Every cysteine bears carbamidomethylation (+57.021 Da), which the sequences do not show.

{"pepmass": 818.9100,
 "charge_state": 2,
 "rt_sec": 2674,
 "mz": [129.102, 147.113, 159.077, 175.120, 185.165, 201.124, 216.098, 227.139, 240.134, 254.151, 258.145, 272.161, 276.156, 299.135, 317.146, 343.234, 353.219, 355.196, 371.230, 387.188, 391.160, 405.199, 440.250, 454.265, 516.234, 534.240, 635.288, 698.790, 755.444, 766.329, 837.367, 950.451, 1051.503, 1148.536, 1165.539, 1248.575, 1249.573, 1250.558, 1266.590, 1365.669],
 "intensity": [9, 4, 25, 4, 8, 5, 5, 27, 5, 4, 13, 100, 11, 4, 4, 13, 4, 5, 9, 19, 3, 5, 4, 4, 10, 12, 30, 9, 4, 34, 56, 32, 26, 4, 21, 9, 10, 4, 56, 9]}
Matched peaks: y1 (147.113), y2 (276.156), y3 (405.199), y4 (534.240), y5 (635.288), y6 (766.329), y7 (837.367), y8 (950.451), y9 (1051.503), y10 (1165.539), y11 (1266.590), y12 (1365.669), b2 (159.077), b3 (272.161), b4 (371.230), y1-H2O (129.102), y2-H2O (258.145), y3-H2O (387.188), y4-H2O (516.234), y11-H2O (1248.575), y11-NH3 (1249.573), b3-H2O (254.151), b4-H2O (353.219), b5-H2O (454.265), a4 (343.234), int. VT (201.124), int. TN (216.098), int. TNT-H2O (299.135), int. TNT (317.146)
Peptide candidates: {"TGLVTNTLAMTEEEK": "firm, 99%"}
PTMs: none; Molecular formula: C68H117N17O27S; Theoretical neutral mass: 1635.8026 Da; Precursor mass error: +1.8 ppm; Explained intensity: 88%; Protein match: Elongation factor Tu, mitochondrial (TUFM, P49411); Precursor neutral mass: 1635.805 Da; Stretches of unproven order: T1-G2

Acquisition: Biological source: Homo sapiens. The spectra were recorded with HCD fragmentation.